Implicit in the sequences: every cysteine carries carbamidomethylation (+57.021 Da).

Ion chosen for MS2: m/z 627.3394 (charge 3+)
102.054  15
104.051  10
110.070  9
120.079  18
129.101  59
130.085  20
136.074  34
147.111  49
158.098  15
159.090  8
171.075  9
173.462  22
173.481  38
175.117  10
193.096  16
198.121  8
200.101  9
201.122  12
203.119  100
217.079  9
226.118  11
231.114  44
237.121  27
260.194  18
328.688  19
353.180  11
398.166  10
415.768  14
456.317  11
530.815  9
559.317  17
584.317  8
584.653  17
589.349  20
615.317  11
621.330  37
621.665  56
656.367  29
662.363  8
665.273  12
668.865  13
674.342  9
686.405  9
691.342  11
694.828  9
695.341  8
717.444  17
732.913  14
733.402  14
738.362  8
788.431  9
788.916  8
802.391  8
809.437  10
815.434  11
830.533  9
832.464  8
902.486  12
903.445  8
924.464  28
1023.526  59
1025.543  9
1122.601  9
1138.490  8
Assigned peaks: [(102.054, "a1"), (120.079, "immonium F"), (129.101, "y1-H2O"), (130.085, "y1-NH3"), (147.111, "y1"), (217.079, "b2"), (260.194, "y2"), (398.166, "b4-H2O"), (415.768, "y7++"), (456.317, "y4-H2O"), (530.815, "y9++"), (584.317, "y15+++"), (589.349, "y5"), (621.330, "prec-H2O+++"), (621.665, "prec-NH3+++"), (668.865, "y11++"), (691.342, "b6"), (694.828, "b12-H2O++"), (717.444, "y6"), (732.913, "y12++"), (788.431, "y13-NH3++"), (802.391, "b14-NH3++"), (830.533, "y7"), (832.464, "y14++")]
Candidates, best first:
* ESAQKFETELKDITLK: 99%
PTMs: none
Chemical formula: C83H138N20O29
Explained intensity: 39%
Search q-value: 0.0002
Precursor neutral mass: 1878.996 Da
Residues whose order the peaks leave open: A3-Q4, T8-E9, D12-T14
Probable co-eluting peptide: MVVDSAYEVIK/2 at m/z 627.33, with b2 231.114, y7 809.437, y8 924.464, y9 1023.526, y10 1122.601

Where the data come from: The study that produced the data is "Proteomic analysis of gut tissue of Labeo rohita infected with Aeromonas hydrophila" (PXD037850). In terms of species, the sample is from Labeo rohita. Sample conditions: material: intestine tissue; treatment: vehicle (PBS injection); time: 48 hours post infection. The protease here was trypsin. Acquisition: HCD on Orbitrap Fusion.